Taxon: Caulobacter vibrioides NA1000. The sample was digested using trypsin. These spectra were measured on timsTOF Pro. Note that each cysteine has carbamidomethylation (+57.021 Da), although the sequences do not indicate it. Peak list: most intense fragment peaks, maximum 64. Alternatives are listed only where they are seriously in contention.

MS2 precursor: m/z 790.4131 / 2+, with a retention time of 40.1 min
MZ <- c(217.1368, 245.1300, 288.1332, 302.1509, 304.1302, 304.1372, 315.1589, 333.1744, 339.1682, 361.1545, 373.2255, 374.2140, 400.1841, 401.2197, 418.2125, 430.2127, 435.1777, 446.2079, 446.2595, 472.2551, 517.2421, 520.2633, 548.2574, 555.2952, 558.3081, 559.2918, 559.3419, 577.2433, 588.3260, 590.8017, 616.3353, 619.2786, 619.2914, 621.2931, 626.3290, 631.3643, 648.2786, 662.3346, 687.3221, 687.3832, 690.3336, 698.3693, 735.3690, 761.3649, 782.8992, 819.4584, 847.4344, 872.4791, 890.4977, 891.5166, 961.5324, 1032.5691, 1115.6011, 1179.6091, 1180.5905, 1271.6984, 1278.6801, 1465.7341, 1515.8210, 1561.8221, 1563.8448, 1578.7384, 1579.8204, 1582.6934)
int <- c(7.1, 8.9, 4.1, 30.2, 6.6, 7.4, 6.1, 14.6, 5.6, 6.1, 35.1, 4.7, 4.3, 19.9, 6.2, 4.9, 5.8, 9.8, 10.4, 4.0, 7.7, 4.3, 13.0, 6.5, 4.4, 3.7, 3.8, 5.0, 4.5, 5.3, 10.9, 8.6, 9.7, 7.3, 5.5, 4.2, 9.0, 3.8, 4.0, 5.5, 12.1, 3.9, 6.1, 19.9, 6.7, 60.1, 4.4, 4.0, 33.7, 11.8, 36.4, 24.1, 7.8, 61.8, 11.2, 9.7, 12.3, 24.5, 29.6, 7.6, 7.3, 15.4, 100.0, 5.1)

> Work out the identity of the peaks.
333.1744: y3 +EGK | 446.2595: y4 +L | 559.3419: y5 +L | 819.4584: y7 +PY | 890.4977: y8 +A | 961.5324: y9 +A | 1032.5691: y10 +A | 1179.6091: y11 +M(ox) | 1278.6801: y12 +V | 245.1300: b2 +LM | 302.1509: b3 +G | 401.2197: b4 +V | 548.2574: b5 +M(ox) | 619.2914: b6 +A | 690.3336: b7 +A | 761.3649: b8 +A | 872.4791: y8-H2O | 1115.6011: y11-CH4SO | 1271.6984: y13-CH4SO | 555.2952: b6-CH4SO | 626.3290: b7-CH4SO | 217.1368: a2 | 373.2255: a4 | 520.2633: a5 | 662.3346: a7 | 1579.8204: parent | 304.1302: internal GVM(ox) | 361.1545: internal M(ox)AAA | 616.3353: internal PYLLE

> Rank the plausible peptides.
LMGVM(ox)AAAPYLLEGK - 99%